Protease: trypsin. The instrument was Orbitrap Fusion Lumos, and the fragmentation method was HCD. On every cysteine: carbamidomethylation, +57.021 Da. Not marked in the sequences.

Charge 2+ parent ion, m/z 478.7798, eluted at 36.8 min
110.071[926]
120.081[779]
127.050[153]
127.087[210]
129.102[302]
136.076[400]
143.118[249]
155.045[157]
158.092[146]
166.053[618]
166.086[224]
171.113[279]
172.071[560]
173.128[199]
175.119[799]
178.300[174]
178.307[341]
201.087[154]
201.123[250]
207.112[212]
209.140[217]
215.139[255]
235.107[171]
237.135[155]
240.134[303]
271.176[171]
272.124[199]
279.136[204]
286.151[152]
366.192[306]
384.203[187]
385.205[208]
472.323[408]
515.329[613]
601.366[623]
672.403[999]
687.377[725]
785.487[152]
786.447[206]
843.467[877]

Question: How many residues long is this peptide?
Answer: Residues: 9.

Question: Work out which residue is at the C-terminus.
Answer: Arginine, symbol R.

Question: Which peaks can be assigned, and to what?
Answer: 175.119 = y1 +R; 472.323 = y4 +ALL; 601.366 = y5 +E; 672.403 = y6 +A; 785.487 = y7 +I; 172.071 = b2 +GN; 158.092 = y1-NH3; 271.176 = y2-NH3; 155.045 = b2-NH3; 272.124 = internal AEA; 385.205 = internal IAEA

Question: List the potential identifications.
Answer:
#1 GNIAEALLR: high, 99%